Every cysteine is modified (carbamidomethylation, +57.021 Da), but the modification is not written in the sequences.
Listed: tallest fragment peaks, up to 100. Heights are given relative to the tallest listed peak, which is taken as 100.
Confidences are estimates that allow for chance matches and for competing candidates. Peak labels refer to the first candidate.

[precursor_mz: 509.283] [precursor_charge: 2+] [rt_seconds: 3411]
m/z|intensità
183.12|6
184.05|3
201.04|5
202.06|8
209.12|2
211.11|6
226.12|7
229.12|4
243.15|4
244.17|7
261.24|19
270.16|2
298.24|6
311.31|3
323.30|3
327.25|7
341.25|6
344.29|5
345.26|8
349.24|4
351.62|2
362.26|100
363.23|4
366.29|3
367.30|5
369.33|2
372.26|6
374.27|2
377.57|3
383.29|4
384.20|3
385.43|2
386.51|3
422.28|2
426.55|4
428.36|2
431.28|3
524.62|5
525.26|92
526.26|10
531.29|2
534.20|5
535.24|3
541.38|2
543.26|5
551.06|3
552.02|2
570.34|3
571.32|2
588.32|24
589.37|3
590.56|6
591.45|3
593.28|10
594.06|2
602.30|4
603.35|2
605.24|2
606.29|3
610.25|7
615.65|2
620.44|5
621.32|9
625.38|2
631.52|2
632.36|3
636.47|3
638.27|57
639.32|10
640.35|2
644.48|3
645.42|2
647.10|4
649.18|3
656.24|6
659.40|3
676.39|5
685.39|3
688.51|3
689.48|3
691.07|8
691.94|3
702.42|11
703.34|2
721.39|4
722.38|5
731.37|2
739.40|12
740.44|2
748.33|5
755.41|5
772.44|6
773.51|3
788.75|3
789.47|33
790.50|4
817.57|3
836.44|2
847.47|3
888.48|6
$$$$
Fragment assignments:
y2+ +NK 261.24
y3+ +T 362.26
y5+ +LI 588.32
y6+ +N 702.42
y7+ +S 789.47
b2+ +EV 229.12
b5+ +SNL 543.26
b2-H2O+ 211.11
b3-H2O+ 298.24
b5-H2O+ 525.26
b6-H2O+ 638.27
b7-H2O+ 739.40
y3+ iso1 363.23
y5+ iso1 589.37
y6+ iso1 703.34
y7+ iso1 790.50
Candidates, best first:
* EVSNLITNK - almost certain
Modified residues: none
Formula: C43H76N12O16
Explained intensity: 53%
Bond coverage: 6 of 8
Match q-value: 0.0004
Protein match: GMP synthase [glutamine-hydrolyzing] (guaA, Q6MLD2)
Residues: 476-484
Measured neutral mass: 1016.551 Da

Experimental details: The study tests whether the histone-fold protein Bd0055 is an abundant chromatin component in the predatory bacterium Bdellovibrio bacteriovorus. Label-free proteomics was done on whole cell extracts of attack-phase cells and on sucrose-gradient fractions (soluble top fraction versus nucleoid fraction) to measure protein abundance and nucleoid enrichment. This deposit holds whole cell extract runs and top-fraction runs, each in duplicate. Recorded for this sample: organism: Bdellovibrio bacteriovorus; material: cells; extract: sucrose gradient top fraction (soluble cytosolic proteins); method: LTQ Orbitrap Velos, CID, 120 min stepped gradient. Peptides were generated by digestion with trypsin. Fragmented by CID. Fragments were measured at unit resolution, so match them within 0.5 m/z.